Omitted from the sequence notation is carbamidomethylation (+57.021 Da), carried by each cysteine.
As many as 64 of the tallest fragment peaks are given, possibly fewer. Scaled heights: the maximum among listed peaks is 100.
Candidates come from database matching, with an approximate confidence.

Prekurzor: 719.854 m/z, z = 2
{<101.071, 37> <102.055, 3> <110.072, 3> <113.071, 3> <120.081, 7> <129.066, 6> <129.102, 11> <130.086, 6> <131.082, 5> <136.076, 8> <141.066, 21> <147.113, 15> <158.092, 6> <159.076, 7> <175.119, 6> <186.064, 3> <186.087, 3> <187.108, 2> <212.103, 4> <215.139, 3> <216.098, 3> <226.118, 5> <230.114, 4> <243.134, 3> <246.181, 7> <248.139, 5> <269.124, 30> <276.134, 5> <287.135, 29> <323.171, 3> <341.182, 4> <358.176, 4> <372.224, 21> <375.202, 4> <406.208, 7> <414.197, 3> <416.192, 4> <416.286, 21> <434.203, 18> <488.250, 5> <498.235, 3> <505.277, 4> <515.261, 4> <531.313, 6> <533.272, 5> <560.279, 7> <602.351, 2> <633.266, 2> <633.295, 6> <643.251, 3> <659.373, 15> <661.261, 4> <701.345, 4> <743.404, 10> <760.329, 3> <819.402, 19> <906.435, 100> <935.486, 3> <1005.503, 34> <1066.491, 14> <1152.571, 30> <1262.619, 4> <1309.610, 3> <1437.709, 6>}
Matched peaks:
m/z 147.113: y1 +K
m/z 246.181: y2 +V
m/z 416.286: y4 +GL
m/z 531.313: y5 +D
m/z 602.351: y6 +A
m/z 659.373: y7 +G
m/z 819.402: y8 +C
m/z 906.435: y9 +S
m/z 1005.503: y10 +V
m/z 1152.571: y11 +F
m/z 159.076: b2 +GT
m/z 287.135: b3 +Q
m/z 434.203: b4 +F
m/z 533.272: b5 +V
m/z 129.102: y1-H2O
m/z 130.086: y1-NH3
m/z 1262.619: y12-H2O
m/z 141.066: b2-H2O
m/z 269.124: b3-H2O
m/z 416.192: b4-H2O
m/z 515.261: b5-H2O
m/z 131.082: a2
m/z 406.208: a4
m/z 505.277: a5
m/z 129.066: GA internal
m/z 187.108: VS internal
m/z 212.103: TQ-H2O internal
m/z 230.114: TQ internal
m/z 248.139: QF-CO internal
m/z 276.134: QF internal
m/z 375.202: QFV internal
m/z 101.071: immonium Q
m/z 120.081: immonium F
Assignment: GTQFVSCGADGLVK
Probability: 99%
Other contenders: none close
Modified residues: only the fixed ones; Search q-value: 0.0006; Observed mass: 1437.693 Da; Order not shown by the fragments: G1-T2, G11-L12

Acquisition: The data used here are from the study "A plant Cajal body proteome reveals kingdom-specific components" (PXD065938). Taxon: Nicotiana benthamiana. Sample details: material: leaf; extract: streptavidin-enriched biotinylated proteins; treatment: biotin labelling; method: Q Exactive HF, top7; pooled peak list. Peptides were generated by digestion with trypsin. Fragments with a clear isotope pattern were recalculated as singly charged ions.